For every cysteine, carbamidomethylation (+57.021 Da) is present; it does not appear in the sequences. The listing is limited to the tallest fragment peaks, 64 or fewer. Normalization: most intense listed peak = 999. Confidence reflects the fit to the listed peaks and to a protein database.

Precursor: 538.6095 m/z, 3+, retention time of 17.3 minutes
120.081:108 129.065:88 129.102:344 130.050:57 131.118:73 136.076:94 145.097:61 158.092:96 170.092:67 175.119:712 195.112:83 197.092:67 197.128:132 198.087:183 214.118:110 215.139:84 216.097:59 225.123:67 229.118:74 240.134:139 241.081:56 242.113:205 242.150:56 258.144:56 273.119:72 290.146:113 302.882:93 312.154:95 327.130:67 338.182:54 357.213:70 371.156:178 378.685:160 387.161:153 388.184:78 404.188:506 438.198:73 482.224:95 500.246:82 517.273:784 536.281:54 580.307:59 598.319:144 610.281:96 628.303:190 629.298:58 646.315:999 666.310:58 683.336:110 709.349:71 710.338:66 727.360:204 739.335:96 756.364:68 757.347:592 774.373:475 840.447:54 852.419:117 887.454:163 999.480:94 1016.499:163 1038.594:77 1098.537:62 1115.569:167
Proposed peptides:
- [Delta:H(2)C(2)]-TNEKVELQELNDR | 90%
Mass error: +0.6 ppm; Intensity explained: 72%; Cleavages seen: 11 of 12; Observed mass: 1612.807 Da; Order taken from the database: T1-N2
What each peak is:
mz,ion
175.119,y1
290.146,y2
404.188,y3
517.273,y4
646.315,y5
774.373,y6
887.454,y7
1016.499,y8
1115.569,y9
242.113,b2
371.156,b3
598.319,b5
727.360,b6
840.447,b7
158.092,y1-NH3
273.119,y2-NH3
387.161,y3-NH3
500.246,y4-NH3
628.303,y5-H2O
756.364,y6-H2O
757.347,y6-NH3
378.685,y6-H2O++
999.480,y8-NH3
1098.537,y9-NH3
482.224,b4-NH3
580.307,b5-H2O
709.349,b6-H2O
710.338,b6-NH3
214.118,a2
229.118,int. VE
240.134,int. EK-H2O
242.150,int. LQ
258.144,int. EK
357.213,int. EKV

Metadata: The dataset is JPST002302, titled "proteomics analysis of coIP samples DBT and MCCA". Sample organism: Mus musculus. Conditions of this sample: treatment: IgG control pull-down. enzyme=trypsin. Instrument: Q Exactive (fragmentation by HCD).